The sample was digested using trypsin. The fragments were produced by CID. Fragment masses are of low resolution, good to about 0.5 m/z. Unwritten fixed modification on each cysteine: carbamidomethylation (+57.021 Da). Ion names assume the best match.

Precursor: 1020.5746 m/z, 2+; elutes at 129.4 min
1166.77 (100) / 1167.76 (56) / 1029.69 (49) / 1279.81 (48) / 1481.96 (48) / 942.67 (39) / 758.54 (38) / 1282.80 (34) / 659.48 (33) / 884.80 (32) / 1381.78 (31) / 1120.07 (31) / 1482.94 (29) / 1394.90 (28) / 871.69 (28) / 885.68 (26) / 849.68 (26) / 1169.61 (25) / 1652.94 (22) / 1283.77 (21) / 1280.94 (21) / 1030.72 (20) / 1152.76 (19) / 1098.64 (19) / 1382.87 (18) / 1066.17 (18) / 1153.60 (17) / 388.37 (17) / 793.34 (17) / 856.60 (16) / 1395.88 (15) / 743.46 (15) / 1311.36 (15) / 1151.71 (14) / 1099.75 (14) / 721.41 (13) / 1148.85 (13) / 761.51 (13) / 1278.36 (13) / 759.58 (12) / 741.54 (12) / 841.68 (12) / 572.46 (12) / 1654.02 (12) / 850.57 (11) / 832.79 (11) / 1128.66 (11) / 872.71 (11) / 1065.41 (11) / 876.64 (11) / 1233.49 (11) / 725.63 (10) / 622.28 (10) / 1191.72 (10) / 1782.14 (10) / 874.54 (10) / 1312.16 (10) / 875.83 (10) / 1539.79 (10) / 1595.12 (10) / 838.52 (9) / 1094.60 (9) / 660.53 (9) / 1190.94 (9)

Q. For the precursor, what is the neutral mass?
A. 2039.135 Da, the result of (m/z minus 1.00728) times 2.

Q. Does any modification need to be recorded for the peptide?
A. None.

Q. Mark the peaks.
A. 388.37 = y4, 572.46 = y6 +AI, 659.48 = y7 +S, 758.54 = y8 +V, 871.69 = y9 +I, 942.67 = y10 +A, 1029.69 = y11 +S, 1166.77 = y12 +H, 1279.81 = y13 +L, 1394.90 = y14 +D, 1481.96 = y15 +S, 1595.12 = y16 +L, 841.68 = y17²⁺ +S, 761.51 = b8, 874.54 = b9 +L, 1098.64 = b11 +HS, 1169.61 = b12 +A, 1282.80 = b13 +I, 1381.78 = b14 +V, 1539.79 = b16 +SA, 1652.94 = b17 +I, 743.46 = b8-H2O, 856.60 = b9-H2O, 1151.71 = b12-H2O, 741.54 = y8-NH3 or y15²⁺, 660.53 = y7 iso1, 759.58 = y8 iso1, 872.71 = y9 iso1, 1030.72 = y11 iso1, 1099.75 = b11 iso1, 1167.76 = y12 iso1, 1280.94 = y13 iso1, 1283.77 = b13 iso1, 1382.87 = b14 iso1, 1395.88 = y14 iso1, 1482.94 = y15 iso1, 1654.02 = b17 iso1

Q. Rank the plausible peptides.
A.
* VTASSLSDLHSAIVSAIGALK - 99%

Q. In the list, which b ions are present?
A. b8, b9, b11, b12, b13, b14, b16 and b17.